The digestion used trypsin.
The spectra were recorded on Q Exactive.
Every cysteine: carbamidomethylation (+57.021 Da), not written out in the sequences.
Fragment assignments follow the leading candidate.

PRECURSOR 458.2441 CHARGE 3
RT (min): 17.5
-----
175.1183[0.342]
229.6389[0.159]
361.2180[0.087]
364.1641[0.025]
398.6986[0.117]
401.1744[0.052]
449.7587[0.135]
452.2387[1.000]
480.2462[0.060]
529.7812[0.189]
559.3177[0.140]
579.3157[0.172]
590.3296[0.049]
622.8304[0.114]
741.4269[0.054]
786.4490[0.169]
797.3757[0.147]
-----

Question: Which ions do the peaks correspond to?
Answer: y1 +R at 175.12 | y3 +SV at 361.22 | y4++ +P at 229.64 | y5 +T at 559.32 | y8++ +RED at 480.25 | y9++ +V at 529.78 | y10++ +V at 579.32 | y11++ +S at 622.83 | b7-NH3 at 797.38 | b7-H2O++ at 398.70 | precursor-H2O+++ at 452.24 | int RED at 401.17

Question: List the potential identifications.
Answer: QSVVREDTPSVR (prob. 0.99)

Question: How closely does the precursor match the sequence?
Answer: Calculation gives m/z 458.2442, hence an error of -0.1 ppm.